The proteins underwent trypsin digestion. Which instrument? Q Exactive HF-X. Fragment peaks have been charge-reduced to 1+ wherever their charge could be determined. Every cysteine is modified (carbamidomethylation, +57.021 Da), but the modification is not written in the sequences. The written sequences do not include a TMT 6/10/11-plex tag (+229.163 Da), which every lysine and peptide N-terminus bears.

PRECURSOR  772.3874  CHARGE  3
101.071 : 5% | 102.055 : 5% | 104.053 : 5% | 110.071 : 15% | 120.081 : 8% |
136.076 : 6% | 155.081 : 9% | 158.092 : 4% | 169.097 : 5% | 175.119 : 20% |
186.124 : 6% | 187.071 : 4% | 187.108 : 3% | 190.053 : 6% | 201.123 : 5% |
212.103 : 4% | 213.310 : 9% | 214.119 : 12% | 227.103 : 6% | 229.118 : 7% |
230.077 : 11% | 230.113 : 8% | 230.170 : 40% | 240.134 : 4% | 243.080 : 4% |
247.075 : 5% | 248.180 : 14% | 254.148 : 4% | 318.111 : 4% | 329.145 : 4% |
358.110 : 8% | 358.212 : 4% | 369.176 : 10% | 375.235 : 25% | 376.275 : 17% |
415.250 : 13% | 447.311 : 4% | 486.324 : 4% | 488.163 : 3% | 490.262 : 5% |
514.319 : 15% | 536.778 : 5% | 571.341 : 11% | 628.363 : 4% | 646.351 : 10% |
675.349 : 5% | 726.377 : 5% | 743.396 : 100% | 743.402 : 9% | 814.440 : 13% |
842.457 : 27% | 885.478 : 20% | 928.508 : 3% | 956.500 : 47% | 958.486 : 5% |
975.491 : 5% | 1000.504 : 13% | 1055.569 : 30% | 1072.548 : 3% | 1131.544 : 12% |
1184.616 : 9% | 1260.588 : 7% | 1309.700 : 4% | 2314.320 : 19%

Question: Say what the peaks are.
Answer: 956.500 b8; 230.170 whole tag; 1055.569 b9; 842.457 b7; 375.235 y3; 175.119 y1; 885.478 y9; 514.319 b3; 814.440 y8; 1000.504 y10; 415.250 b2; 1131.544 y11; 214.119 internal VN; 230.077 internal GGD; 571.341 b4; 646.351 y6; 369.176 internal PGVD; 1184.616 b10; 155.081 internal PG; 743.402 y7; 229.118 internal VE; 1260.588 y12; 186.124 internal VN-CO; 490.262 y4; 169.097 internal AP; 102.055 Imm-E; 101.071 Imm-Q; 726.377 y7-NH3; 201.123 internal LS; 104.053 Imm-M; 247.075 internal MD; 628.363 b5; 358.212 y3-NH3; 486.324 a3; 318.111 internal MDA; 254.148 internal PGV; 158.092 y1-NH3; 329.145 internal DVN; 187.071 internal DA; 240.134 internal AAP; 928.508 a8

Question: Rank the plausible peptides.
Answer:
1. GQVGGDVNVEMDAAPGVDLSR: 0.99